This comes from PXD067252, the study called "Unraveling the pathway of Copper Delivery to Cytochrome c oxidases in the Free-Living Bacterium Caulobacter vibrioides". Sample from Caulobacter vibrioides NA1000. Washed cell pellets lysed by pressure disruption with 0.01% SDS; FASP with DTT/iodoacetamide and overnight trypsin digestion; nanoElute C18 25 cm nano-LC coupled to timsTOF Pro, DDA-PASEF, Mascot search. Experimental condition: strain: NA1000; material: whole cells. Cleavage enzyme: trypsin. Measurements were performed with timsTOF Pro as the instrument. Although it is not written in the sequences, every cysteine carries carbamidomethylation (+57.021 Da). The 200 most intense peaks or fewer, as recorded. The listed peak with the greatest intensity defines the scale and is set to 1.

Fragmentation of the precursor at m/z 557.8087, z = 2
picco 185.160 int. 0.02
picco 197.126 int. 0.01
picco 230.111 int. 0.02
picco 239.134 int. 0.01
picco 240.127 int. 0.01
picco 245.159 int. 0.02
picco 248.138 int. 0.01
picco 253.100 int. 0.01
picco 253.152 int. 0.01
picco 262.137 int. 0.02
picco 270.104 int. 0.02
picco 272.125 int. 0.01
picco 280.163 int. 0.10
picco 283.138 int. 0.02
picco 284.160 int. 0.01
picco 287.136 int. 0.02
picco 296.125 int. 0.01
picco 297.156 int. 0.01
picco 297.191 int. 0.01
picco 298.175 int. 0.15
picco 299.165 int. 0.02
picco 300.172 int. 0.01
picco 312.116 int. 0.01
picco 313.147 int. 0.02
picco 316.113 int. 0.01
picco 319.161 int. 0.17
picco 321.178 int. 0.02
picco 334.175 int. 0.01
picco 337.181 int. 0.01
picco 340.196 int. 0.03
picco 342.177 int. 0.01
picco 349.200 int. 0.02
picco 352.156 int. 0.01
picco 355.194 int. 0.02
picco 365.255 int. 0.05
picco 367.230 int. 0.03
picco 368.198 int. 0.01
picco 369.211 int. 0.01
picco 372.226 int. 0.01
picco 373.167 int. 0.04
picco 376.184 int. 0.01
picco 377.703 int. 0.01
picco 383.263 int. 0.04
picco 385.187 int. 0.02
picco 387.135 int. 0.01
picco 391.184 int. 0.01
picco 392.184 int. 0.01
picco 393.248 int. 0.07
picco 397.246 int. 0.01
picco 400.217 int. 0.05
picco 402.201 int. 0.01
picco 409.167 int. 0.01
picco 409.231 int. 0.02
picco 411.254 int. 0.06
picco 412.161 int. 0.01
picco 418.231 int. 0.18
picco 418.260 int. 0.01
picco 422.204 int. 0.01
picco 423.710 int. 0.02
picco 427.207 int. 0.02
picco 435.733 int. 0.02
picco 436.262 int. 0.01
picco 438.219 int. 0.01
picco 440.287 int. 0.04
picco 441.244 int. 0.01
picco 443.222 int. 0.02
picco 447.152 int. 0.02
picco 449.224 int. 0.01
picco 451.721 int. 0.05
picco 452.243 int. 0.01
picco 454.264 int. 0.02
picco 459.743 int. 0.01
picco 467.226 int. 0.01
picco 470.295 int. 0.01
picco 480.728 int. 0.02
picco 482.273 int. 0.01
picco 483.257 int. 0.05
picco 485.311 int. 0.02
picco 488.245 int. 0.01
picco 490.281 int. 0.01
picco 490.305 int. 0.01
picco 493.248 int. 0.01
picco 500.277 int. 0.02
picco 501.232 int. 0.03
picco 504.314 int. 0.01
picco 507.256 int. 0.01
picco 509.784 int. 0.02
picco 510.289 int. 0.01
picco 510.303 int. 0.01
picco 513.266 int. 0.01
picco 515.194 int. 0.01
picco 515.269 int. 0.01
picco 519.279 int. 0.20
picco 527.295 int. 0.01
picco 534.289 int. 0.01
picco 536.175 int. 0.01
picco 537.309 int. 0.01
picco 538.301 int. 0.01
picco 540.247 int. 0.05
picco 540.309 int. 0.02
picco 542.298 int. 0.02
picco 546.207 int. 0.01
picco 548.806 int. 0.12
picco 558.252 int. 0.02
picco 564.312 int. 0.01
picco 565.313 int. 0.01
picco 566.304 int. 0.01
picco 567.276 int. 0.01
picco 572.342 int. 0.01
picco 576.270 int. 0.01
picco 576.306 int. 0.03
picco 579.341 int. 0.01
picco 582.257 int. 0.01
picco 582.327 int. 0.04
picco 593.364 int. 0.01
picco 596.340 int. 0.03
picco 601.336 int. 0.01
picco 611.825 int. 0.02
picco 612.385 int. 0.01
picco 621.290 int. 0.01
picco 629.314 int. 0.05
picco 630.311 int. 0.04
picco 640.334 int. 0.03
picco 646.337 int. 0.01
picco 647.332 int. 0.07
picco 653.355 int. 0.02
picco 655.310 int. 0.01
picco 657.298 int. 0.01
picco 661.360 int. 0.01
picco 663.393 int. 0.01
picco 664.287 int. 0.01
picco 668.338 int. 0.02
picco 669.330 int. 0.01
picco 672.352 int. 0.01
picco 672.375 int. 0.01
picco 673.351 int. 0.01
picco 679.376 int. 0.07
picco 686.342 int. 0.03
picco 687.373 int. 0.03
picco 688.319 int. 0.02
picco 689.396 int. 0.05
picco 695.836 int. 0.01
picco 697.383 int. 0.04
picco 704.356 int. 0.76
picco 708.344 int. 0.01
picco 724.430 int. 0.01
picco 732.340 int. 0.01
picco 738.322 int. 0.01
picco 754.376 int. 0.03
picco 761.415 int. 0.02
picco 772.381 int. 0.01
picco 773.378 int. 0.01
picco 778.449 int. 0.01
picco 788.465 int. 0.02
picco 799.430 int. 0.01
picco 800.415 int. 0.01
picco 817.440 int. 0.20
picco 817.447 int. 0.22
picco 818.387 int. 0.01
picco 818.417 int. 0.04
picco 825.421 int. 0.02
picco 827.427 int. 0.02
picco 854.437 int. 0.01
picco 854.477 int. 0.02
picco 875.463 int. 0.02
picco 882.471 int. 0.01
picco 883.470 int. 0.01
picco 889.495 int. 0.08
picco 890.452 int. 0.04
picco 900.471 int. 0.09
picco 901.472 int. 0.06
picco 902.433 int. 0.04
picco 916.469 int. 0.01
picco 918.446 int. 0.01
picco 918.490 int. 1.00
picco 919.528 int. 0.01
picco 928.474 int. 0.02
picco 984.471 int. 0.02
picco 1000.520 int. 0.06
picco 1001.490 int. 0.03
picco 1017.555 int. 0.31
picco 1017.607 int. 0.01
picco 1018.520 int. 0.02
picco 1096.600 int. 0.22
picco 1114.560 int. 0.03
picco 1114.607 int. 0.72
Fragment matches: 262.14 = y2+ +DK, 319.16 = y3+ +G, 418.23 = y4+ +V, 519.28 = y5+ +T, 647.33 = y6+ +Q, 704.36 = y7+ +G, 817.44 = y8+ +L, 409.23 = y8++, 918.49 = y9+ +T, 459.74 = y9++, 1017.56 = y10+ +V, 197.13 = b2+ +PV, 298.18 = b3+ +T, 411.25 = b4+ +L, 596.34 = b6+ +GQ, 697.38 = b7+ +T, 400.22 = y4-H2O+, 629.31 = y6-H2O+, 686.34 = y7-H2O+, 799.43 = y8-H2O+, 800.42 = y8-NH3+, 900.47 = y9-H2O+, 1000.52 = y10-NH3+, 500.28 = y10-H2O++, 280.16 = b3-H2O+, 393.25 = b4-H2O+, 679.38 = b7-H2O+, 778.45 = b8-H2O+, 383.26 = a4+, 548.81 = p-H2O++, 1114.61 = p+, 230.11 = internal QT, 272.13 = internal VGD, 287.14 = internal GQT, 901.47 = y9-H2O+ M+1
Matches: {"PVTLGQTVGDK": "99%"}
Formula: C48H83N13O17; Precursor mass error: -0.1 ppm; Share of listed intensity explained: 61%; Cleavages seen: 9 of 10; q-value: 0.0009; Protein match: Periplasmic multidrug efflux lipoprotein (CCNA_00851, A0A0H3C5Q7); Position in protein: 336-346; Neutral mass: 1113.603 Da; Order not shown by the fragments: D10-K11